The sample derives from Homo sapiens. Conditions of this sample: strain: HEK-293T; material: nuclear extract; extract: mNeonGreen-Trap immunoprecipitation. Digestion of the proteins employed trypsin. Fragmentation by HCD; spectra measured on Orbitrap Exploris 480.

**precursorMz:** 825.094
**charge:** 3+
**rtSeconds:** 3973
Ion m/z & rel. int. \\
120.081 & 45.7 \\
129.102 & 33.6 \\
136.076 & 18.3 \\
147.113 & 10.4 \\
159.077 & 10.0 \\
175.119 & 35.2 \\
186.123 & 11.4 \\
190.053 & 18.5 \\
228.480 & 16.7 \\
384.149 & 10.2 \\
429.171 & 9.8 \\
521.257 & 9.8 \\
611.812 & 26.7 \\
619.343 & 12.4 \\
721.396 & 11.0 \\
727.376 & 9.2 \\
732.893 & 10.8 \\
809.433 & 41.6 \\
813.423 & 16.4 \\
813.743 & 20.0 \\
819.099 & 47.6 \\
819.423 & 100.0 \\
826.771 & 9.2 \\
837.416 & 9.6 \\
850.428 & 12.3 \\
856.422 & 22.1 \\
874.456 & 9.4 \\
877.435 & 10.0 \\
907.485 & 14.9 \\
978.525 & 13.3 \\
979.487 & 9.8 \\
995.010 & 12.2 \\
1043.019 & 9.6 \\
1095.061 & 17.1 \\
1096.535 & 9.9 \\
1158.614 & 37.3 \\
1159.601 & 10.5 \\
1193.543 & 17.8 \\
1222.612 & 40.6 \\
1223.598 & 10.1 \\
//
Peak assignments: 175.119 -> y1 +R, 721.396 -> y7, 850.428 -> y8 +E, 979.487 -> y9 +E, 809.433 -> y14++, 995.010 -> y17++ +LEE, 1095.061 -> y19++ +AE, 727.376 -> b6, 856.422 -> b7 +E, 1043.019 -> b18++, 186.123 -> y3-H2O++, 819.099 -> precursor-H2O+++, 819.423 -> precursor-NH3+++, 159.077 -> SA internal
Match: QRAELEELRQQLEESSSALTR, 90%
PTMs: none
Molecular formula: C101H173N33O39
Calculated mass: 2472.2568 Da
Backbone bonds with an ion: 9 of 20
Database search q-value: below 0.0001
Taxon: Homo sapiens
Observed mass: 2472.260 Da
Residues the ladder does not order: Q1-R2, A3-E4, L5-E6, L8-L12, S15-A18, L19-T20